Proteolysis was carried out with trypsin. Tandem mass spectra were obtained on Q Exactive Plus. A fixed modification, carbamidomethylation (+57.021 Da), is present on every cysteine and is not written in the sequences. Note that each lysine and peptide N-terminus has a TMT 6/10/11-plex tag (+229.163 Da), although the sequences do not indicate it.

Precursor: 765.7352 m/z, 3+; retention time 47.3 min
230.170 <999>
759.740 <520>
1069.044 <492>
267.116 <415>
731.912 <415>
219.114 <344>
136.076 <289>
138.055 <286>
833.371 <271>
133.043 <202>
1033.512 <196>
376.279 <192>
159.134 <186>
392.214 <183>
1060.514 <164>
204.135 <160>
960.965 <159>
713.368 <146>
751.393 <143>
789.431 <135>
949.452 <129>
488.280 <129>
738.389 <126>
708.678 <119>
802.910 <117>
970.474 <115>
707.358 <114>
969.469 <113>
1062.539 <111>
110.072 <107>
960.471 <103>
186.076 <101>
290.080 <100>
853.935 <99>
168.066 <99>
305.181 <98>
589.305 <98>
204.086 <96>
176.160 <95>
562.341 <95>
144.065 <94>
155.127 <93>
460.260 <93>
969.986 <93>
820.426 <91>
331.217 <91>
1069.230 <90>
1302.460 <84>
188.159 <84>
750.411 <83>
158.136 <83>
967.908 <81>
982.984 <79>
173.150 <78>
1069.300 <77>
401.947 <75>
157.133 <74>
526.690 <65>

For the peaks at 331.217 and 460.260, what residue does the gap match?
For a gap of 129.043, the match is glutamate (E), with residue mass 129.043.

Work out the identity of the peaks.
230.17 intact tag; 331.22 b1; 376.28 y1; 460.26 b2; 562.34 y3; 589.31 b3; 731.91 y8(2+); 738.39 b8(2+); 759.74 precursor-18(3+); 789.43 y9(2+); 802.91 b9(2+); 820.43 y5; 833.37 b5; 853.94 y10(2+); 949.45 y6; 960.47 b12(2+); 960.97 b12(2+) iso1; 982.98 y12(2+)

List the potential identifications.
TEEEDRKEEEGEK [near certain, 99%]

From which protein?
Secretogranin-1 (SHLD1, A0A8C0QEE4), residues 282 to 294; it is shared, with other genes numbering 1.

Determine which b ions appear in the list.
b1, b2, b3, b5, b8, b9 and b12.

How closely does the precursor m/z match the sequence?
Using the theoretical m/z of 765.7355, one obtains an error of -0.4 ppm.

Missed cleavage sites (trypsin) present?
Yes: after R6 and K7 (2 in all).